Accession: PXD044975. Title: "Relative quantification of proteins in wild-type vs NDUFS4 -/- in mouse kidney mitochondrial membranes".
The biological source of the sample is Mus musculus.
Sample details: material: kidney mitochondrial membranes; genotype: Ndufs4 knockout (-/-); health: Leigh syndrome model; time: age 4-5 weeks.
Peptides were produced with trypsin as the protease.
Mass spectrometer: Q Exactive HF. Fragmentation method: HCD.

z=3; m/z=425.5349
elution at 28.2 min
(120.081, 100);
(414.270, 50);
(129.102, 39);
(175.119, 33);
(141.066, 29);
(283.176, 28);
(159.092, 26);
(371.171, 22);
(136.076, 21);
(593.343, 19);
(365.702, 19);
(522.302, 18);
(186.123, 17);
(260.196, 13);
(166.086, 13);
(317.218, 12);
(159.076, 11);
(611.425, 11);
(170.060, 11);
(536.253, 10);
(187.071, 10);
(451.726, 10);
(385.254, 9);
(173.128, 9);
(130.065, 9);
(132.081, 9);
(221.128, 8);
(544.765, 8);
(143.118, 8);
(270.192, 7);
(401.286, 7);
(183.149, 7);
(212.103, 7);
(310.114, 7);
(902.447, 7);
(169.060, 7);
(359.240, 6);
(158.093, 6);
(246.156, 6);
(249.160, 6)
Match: ADWGDHAYIAR
Match confidence: 0.99
Alternative assignments: none found
Mods: none
Error: -0.9 ppm
Share of listed intensity explained: 34%
Measured neutral mass: 1273.583 Da
Residues the ladder does not order: A1-D2, G4-D5
Ion assignments: 136.076 is Y immonium; 158.093 is y1-NH3; 159.076 is a2; 159.092 is W immonium; 169.060 is b2-H2O; 175.119 is y1; 187.071 is b2; 246.156 is y2; 310.114 is internal-GDH; 359.240 is y3; 365.702 is y6²⁺; 451.726 is y8²⁺; 522.302 is y4; 536.253 is y9-NH3²⁺; 544.765 is y9²⁺; 593.343 is y5; 902.447 is y8